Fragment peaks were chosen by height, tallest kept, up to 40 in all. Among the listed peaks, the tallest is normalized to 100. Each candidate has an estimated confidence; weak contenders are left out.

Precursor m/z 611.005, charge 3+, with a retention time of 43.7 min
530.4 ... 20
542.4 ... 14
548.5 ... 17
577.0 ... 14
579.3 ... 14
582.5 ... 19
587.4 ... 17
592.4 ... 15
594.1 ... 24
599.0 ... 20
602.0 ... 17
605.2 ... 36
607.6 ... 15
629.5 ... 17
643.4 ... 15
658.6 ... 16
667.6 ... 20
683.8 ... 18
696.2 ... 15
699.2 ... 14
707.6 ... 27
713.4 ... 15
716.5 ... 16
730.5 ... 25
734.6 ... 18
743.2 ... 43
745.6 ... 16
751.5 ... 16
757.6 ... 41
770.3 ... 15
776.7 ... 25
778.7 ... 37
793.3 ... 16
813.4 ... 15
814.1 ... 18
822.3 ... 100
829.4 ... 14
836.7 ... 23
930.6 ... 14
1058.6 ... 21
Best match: STSAANLKQAETVINKR
ID confidence: secure, 99%
Other possibilities: n/a
Formula: C76H135N25O27
Theoretical neutral mass: 1829.9959 Da
Explained intensity: 44%
Cleavages seen: 10 of 16
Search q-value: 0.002
Species: Pogona vitticeps
Measured neutral mass: 1829.993 Da
Stretches of unproven order: S1-T2, N6-L7, A10-E11, I14-R17
Peak annotations:
530.4 ... 20 y4+
542.4 ... 14 ?
548.5 ... 17 ?
577.0 ... 14 ?
579.3 ... 14 ?
582.5 ... 19 ?
587.4 ... 17 ?
592.4 ... 15 ?
594.1 ... 24 y10++
599.0 ... 20 ?
602.0 ... 17 b12++
605.2 ... 36 prec-H2O+++
607.6 ... 15 ?
629.5 ... 17 y5+
643.4 ... 15 ?
658.6 ... 16 ?
667.6 ... 20 ?
683.8 ... 18 ?
696.2 ... 15 ?
699.2 ... 14 ?
707.6 ... 27 y12++
713.4 ... 15 ?
716.5 ... 16 ?
730.5 ... 25 y6+
734.6 ... 18 ?
743.2 ... 43 y13++
745.6 ... 16 ?
751.5 ... 16 ?
757.6 ... 41 ?
770.3 ... 15 ?
776.7 ... 25 ?
778.7 ... 37 y14++
793.3 ... 16 ?
813.4 ... 15 ?
814.1 ... 18 ?
822.3 ... 100 y15++
829.4 ... 14 ?
836.7 ... 23 ?
930.6 ... 14 y8+
1058.6 ... 21 y9+

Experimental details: Material from Pogona vitticeps was analysed. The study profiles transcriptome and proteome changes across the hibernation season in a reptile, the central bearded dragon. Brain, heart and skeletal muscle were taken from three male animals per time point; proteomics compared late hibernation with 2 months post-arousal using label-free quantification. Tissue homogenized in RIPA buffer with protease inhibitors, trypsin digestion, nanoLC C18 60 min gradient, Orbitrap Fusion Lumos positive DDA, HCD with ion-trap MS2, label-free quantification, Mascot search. Enzyme used for proteolysis: trypsin. The mass spectrometer was Orbitrap Fusion Lumos. Fragment tolerance: 0.5 m/z.